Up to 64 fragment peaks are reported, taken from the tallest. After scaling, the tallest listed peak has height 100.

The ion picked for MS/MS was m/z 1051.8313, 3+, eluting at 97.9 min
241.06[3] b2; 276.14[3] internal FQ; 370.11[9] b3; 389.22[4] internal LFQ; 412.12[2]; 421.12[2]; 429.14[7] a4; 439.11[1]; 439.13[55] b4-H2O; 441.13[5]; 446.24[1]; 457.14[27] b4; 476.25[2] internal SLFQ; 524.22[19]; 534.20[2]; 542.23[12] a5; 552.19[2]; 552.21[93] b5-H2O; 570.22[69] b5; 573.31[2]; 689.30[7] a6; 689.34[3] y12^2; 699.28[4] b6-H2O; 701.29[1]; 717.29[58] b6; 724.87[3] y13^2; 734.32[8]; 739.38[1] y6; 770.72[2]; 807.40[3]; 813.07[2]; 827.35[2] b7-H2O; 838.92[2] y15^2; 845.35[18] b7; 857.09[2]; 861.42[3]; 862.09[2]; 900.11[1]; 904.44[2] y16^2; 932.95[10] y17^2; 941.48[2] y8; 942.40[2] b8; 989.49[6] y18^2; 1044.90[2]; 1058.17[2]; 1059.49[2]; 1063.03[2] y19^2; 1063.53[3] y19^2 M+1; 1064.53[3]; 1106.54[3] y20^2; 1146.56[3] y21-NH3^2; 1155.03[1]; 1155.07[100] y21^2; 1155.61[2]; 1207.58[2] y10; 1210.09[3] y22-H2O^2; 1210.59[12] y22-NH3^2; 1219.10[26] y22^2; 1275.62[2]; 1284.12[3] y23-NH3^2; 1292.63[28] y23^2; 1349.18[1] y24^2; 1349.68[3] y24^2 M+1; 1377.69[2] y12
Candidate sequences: {"C(+39.99)PESLFQPSFLGMEVAGIHETTFNSIMK": 0.75}

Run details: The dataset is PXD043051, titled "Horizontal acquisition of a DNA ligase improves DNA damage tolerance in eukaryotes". The sample under study is from Adineta vaga. Cleavage enzyme: trypsin. Data acquired on timsTOF Pro.